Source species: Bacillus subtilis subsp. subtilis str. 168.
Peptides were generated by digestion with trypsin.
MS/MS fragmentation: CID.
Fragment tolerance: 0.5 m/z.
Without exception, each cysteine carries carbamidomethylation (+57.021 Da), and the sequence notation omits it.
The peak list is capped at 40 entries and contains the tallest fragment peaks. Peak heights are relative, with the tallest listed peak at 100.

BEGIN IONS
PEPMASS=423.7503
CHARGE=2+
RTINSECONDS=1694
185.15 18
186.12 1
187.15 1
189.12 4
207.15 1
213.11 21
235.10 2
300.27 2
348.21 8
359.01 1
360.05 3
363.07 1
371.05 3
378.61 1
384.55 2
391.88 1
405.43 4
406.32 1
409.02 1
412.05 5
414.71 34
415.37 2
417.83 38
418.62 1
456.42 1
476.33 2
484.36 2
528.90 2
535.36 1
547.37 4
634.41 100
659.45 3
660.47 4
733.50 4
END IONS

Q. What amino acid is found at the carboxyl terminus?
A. It is lysine (K).

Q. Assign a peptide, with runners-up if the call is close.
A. IVSALSEK
Chance of being right: 0.99

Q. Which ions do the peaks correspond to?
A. 634.41 is y6, 414.71 is prec-H2O 2+, 213.11 is b2, 185.15 is a2, 547.37 is y5, 733.50 is y7, 484.36 is b5

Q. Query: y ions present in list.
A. y5, y6 and y7.

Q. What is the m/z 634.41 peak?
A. The ion observed at m/z 634.41 is y6. It represents the last 6 residues (SALSEK), charge 1+.

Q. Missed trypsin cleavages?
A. It has none.

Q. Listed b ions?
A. b2 and b5.